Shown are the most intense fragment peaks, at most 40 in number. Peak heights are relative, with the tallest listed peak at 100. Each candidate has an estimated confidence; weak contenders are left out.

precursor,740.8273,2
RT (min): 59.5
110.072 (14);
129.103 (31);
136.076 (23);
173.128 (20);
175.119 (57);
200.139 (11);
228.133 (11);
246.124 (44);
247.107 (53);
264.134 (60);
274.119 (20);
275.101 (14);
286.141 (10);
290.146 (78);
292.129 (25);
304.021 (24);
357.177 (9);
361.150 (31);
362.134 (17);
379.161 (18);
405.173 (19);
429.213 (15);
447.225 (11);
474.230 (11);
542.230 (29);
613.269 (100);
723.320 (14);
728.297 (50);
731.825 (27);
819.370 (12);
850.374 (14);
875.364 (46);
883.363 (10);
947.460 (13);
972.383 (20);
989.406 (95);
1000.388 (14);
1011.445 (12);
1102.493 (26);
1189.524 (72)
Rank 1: QYSINFDAHDDR (confident, 99%)
Modified residues: none | Monoisotopic mass: 1479.6379 Da | Precursor error: +1.5 ppm | Bond coverage: 10 of 11 | Organism: Helicobacter cinaedi | Observed mass: 1479.640 Da | Order taken from the database: Q1-Y2
Interpreted peaks: 110.072: imm. H; 136.076: imm. Y; 175.119: y1+; 200.139: int. IN-CO; 228.133: int. IN; 264.134: a2+; 274.119: b2-H2O+; 275.101: b2-NH3+; 290.146: y2+; 292.129: b2+; 361.150: b3-H2O+; 362.134: b3-NH3+; 379.161: b3+; 405.173: y3+; 474.230: b4-H2O+; 542.230: y4+; 613.269: y5+; 728.297: y6+; 731.825: precursor-H2O++; 850.374: b7-H2O+; 875.364: y7+; 972.383: y8-NH3+; 989.406: y8+; 1102.493: y9+; 1189.524: y10+

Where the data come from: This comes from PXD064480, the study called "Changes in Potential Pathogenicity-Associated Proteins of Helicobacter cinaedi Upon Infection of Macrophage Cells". Sampled organism(s): Helicobacter cinaedi CCUG 18818 = ATCC BAA-847. Recorded for this sample: strain: ATCC BAA-847. The proteins had been digested by trypsin. Spectra were acquired on Q Exactive HF.